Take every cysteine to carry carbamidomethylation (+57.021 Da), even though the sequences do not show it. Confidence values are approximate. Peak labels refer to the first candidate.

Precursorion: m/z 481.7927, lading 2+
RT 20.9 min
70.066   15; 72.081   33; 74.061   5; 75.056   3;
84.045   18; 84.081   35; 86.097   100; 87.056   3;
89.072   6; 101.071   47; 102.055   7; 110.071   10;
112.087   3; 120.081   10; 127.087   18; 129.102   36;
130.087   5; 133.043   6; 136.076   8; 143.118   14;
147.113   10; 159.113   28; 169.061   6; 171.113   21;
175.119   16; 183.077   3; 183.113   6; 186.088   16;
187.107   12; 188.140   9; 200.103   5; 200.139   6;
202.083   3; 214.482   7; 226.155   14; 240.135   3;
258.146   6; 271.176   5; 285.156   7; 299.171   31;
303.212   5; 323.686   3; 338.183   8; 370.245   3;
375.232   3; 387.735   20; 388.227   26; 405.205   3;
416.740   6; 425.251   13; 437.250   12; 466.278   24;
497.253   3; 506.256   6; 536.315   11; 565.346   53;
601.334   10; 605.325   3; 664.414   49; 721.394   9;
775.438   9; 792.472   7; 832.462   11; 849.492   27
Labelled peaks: 86.10 = imm. L/I | 565.35 = y4 | 664.41 = y5 | 101.07 = imm. Q | 129.10 = y1-H2O | 84.08 = imm. K-NH3 | 72.08 = imm. V | 299.17 = b3 | 849.49 = y7 | 388.23 = y6-NH3 2+ | 466.28 = y3 | 171.11 = b2 | 84.05 = imm. Q-NH3 | 186.09 = internal GQ | 143.12 = a2 | 425.25 = y7 2+ | 832.46 = y7-NH3 | 147.11 = y1 | 775.44 = y6-NH3 | 136.08 = imm. Y | 792.47 = y6 | 285.16 = internal GQV | 416.74 = y7-NH3 2+ | 130.09 = y1-NH3 | 271.18 = a3 | 303.21 = y2 | 112.09 = imm. R-NH3
Peptide: LGQVVYRK (0.99)
Monoisotopic mass: 961.5709 Da
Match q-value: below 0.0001

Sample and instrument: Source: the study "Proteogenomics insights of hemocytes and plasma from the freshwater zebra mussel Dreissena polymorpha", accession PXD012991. The sample material stems from Dreissena polymorpha. The sample was digested using trypsin. Analysis was carried out on Q Exactive.